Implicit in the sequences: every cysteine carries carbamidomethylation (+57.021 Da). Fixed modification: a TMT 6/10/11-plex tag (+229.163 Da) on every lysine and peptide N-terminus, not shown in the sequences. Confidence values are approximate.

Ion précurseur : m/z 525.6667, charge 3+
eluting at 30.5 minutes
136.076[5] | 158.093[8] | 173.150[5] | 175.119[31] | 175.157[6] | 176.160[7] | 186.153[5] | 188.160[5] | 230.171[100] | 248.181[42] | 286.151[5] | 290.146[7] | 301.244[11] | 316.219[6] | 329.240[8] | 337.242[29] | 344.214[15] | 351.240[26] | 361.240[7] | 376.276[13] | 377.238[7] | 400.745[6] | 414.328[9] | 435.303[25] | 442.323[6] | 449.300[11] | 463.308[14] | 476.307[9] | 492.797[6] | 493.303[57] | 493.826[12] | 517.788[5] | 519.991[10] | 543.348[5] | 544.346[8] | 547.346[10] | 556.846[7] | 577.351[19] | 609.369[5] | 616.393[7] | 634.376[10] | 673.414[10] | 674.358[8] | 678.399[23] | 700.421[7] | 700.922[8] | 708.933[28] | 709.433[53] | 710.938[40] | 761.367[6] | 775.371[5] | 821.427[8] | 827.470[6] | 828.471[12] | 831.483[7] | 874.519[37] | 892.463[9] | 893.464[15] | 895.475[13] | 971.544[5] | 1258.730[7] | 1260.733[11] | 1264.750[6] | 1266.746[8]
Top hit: NKPVTNSK [0.99]
Modified residues: only the fixed ones
Chemical formula: C61[13C]12H126N15[15N]3O19
Theoretical neutral mass: 1573.9760 Da
Mass error: +1.4 ppm
Explained intensity: 31%
Cleavages seen: 6 of 7
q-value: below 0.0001
From protein: Eukaryotic translation initiation factor 2A (Eif2a, Q8BJW6)
Taxon: Mus musculus
Residues the ladder does not order: P3-V4
Fragment annotation: cleaved tag at 230.171; y6 at 874.519; b2^2 at 351.240; y4 at 678.399; y3 at 577.351; b1 at 344.214; y2 at 463.308; y1 at 376.276; b4^2 at 449.300; precursor-17^3 at 519.991; y7^2 at 616.393; b6^2 at 556.846; a1 at 316.219

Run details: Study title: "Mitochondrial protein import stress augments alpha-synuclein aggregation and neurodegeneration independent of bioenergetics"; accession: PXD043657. The sample was sourced from Mus musculus. Recorded for this sample: material: spinal cord, Triton X-100 insoluble fraction; extract: 0.5% Triton X-100 insoluble fraction. enzyme=trypsin. Data acquired on Orbitrap Fusion Lumos.